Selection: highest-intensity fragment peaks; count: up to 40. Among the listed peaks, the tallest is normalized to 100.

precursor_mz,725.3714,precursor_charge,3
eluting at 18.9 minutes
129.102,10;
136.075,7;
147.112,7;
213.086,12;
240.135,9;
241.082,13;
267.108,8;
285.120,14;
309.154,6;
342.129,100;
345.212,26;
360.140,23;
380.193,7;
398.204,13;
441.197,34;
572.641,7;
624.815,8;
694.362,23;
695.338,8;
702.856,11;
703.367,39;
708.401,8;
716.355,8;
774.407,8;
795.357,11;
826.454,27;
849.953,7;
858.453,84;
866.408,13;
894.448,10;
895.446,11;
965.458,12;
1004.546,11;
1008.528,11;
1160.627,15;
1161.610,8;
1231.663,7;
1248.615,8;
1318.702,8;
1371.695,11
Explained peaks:
y1-H2O 129.10
y1 147.11
int(PAA) 240.14
b2-H2O 241.08
b3-H2O 342.13
y3 345.21
b3 360.14
int(PAASA) 398.20
b4-H2O 441.20
y16++ 774.41
y18-CH4SO++ 826.45
y18++ 858.45
y9 1004.55
y11 1160.63
y12 1231.66
y13 1318.70
Peptide matches:
* [Acetyl]-SETVPAASASAGVAAM[Oxidation]EKLPTK | 90%
Mods: acetylation on the N-terminus and oxidation on M16; Molecular formula: C92H156N24O34S; Calculated monoisotopic mass: 2173.0936 Da; Mass error: -0.6 ppm; Intensity explained: 60%; Backbone bonds with an ion: 9 of 21; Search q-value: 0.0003; Species: Homo sapiens; Measured neutral mass: 2173.092 Da; Order taken from the database: S1-T3, P5-A6, A7-A9, G12-V13, A14-L19, P20-T21

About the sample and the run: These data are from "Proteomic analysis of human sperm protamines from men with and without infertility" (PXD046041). Biological source: Homo sapiens. Sample conditions: material: sperm; extract: acid-extracted protamines, gel bands of protamine 1 and 2. The proteins were cleaved with trypsin. What were the spectra measured on? Orbitrap Fusion Lumos.